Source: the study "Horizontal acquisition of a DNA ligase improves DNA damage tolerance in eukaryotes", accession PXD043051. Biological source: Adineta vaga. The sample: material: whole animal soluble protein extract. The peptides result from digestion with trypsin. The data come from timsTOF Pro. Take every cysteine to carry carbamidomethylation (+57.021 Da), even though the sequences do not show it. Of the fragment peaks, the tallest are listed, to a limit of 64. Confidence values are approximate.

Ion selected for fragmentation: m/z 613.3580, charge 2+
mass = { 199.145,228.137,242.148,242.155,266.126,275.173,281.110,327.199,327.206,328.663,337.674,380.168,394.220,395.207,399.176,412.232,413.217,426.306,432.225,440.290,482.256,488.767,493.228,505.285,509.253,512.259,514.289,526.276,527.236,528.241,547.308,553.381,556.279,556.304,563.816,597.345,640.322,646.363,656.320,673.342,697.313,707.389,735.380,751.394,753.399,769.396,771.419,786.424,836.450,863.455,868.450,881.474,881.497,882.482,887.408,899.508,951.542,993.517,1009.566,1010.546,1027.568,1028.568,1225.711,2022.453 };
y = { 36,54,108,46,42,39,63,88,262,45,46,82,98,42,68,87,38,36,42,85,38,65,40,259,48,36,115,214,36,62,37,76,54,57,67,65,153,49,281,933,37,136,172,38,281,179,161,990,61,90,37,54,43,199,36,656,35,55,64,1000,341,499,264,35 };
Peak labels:
y8-NH3 1010.546
y6 786.424
y5 673.342
y7 899.508
y8 1027.568
y5-NH3 656.320
precursor 1225.711
y4 526.276
y7-NH3 882.482
y6-NH3 769.396
y8++ 514.289
y3-H2O 394.220
b3 327.199
y3 412.232
b4 440.290
internal-NHQ 380.168
b5 553.381
internal-FNH 399.176
y9++ 563.816
y4-NH3 509.253
y5-NH3++ 328.663
y3-NH3 395.207
internal-HQ 266.126
y2 275.173
b2 199.145
internal-IFNH 512.259
internal-FNHQ 527.236
b8 951.542
Best hit: VVQLIFNHQK
Estimated confidence: confident
Next best: nothing close
Modifications: none; Formula: C57H92N16O14; Calculated monoisotopic mass: 1224.6979 Da; Mass error: +2.9 ppm; Share of listed intensity explained: 65%; Cleavages seen: 8 of 9; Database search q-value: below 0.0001; Order not fixed by the main ion series: Q9-K10